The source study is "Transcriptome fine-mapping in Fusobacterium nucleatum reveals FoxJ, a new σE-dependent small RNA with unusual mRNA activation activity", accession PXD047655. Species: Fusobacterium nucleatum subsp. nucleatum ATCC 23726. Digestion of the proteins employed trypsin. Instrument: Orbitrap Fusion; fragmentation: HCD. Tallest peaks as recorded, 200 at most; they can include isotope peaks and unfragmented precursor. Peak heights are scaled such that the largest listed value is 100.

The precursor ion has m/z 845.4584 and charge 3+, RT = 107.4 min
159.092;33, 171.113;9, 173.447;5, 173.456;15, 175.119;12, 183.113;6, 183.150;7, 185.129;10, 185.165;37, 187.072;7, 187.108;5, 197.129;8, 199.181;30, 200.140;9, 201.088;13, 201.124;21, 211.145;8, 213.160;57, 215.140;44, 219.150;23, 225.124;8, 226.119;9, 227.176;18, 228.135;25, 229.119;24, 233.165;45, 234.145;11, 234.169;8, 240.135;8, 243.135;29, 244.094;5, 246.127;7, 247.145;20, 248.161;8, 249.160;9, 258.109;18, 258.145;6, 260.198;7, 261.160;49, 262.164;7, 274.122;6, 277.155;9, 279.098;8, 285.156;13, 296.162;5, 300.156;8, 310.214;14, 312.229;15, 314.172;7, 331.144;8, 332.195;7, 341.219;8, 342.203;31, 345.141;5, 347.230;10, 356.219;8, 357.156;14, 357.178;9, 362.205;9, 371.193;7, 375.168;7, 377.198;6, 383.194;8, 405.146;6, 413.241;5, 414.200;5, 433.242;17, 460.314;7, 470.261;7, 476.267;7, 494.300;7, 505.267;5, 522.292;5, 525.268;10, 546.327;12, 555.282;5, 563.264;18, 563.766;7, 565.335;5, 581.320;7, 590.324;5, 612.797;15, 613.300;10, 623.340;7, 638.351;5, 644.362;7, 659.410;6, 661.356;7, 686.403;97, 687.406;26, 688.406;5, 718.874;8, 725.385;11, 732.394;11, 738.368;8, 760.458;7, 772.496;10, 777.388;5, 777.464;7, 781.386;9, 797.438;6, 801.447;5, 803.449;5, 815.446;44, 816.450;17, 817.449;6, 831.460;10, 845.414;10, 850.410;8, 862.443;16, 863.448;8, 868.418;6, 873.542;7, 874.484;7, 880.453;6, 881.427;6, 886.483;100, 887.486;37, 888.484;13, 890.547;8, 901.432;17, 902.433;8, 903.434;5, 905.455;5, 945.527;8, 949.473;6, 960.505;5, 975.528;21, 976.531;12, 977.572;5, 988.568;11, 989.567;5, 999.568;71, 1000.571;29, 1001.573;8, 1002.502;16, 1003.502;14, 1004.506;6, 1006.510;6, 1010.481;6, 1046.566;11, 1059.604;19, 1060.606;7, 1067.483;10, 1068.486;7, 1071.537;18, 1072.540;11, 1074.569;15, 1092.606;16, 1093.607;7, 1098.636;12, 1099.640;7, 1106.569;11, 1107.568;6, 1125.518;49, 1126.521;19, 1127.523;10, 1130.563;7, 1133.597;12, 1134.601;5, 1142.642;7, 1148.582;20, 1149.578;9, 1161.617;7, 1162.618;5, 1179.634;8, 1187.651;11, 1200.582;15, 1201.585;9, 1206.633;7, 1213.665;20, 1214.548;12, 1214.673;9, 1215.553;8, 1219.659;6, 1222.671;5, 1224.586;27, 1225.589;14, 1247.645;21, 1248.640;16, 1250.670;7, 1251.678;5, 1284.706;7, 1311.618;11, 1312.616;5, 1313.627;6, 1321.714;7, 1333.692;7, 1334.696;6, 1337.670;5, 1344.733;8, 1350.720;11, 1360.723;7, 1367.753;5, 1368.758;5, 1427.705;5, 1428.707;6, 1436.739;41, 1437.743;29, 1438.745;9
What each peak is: {"175.119": "y1", "377.198": "y3", "476.267": "y4", "686.403": "y6", "815.446": "y7", "886.483": "y8", "999.568": "y9", "1098.636": "y10", "1213.665": "y11", "1284.706": "y12", "1161.617": "y22 2+", "213.160": "b2", "312.229": "b3", "777.464": "b7", "890.547": "b8", "977.572": "b9", "1092.606": "b10", "1179.634": "b11", "590.324": "b11 2+", "1250.670": "b12", "1321.714": "b13", "661.356": "b13 2+", "1436.739": "b14", "718.874": "b14 2+", "797.438": "y7-H2O", "581.320": "b11-H2O 2+", "185.165": "a2", "258.109": "internal-AAD", "296.162": "internal-LAE-H2O", "310.214": "internal-IVP", "314.172": "internal-LAE", "345.141": "internal-DSAA", "357.178": "internal-AADV", "413.241": "internal-VLAE", "687.406": "y6 isotope", "688.406": "y6 2nd isotope", "816.450": "y7 isotope", "817.449": "y7 2nd isotope", "887.486": "y8 isotope", "888.484": "y8 2nd isotope", "1000.571": "y9 isotope", "1001.573": "y9 2nd isotope", "1093.607": "b10 isotope", "1099.640": "y10 isotope", "1214.673": "y11 isotope", "1251.678": "b12 isotope", "1437.743": "b14 isotope", "1438.745": "b14 2nd isotope"}
Best hit: VIVPRPDISDSAADVLAEPIVVCR (99%)
Precursor mass error: -1.6 ppm
Explained intensity: 35%
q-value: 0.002
Observed mass: 2533.353 Da
Residues whose order the peaks leave open: V1-I2, P4-D7, P19-I20, V22-C23